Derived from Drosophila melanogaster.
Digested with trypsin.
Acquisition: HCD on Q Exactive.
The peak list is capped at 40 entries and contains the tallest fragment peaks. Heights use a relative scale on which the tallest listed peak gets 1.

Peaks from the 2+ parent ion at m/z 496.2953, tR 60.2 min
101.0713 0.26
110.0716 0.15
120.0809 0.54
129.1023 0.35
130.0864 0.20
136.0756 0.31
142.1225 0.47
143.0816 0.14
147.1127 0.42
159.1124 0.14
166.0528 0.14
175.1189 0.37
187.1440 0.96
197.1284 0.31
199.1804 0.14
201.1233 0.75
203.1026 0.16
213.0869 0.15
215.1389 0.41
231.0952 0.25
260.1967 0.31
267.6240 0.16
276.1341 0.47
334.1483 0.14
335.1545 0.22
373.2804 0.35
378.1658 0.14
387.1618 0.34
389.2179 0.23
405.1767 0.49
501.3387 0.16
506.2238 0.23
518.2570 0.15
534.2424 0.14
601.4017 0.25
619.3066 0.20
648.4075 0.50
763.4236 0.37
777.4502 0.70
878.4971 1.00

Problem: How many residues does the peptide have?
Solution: 8 residues.

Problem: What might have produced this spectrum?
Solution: ITEFQLLK, probability 99%

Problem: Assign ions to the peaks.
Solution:
147.1127 → y(1)
260.1967 → y(2)
373.2804 → y(3)
501.3387 → y(4)
648.4075 → y(5)
777.4502 → y(6)
878.4971 → y(7)
215.1389 → b(2)
619.3066 → b(5)
129.1023 → y(1)-H2O
130.0864 → y(1)-NH3
197.1284 → b(2)-H2O
187.1440 → a(2)
203.1026 → internal TE-CO
213.0869 → internal TE-H2O
231.0952 → internal TE
276.1341 → internal FQ
378.1658 → internal TEF
389.2179 → internal FQL
405.1767 → internal EFQ
506.2238 → internal TEFQ
518.2570 → internal EFQL
101.0713 → Imm-Q
120.0809 → Imm-F

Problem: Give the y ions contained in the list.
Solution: y1, y2, y3, y4, y5, y6 and y7.

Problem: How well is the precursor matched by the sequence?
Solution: Referenced to the computed m/z of 496.2948, the error is +1.1 ppm.

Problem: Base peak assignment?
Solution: You are looking at y(7) at m/z 878.4971, which corresponds to the last 7 residues (TEFQLLK), charge 1+.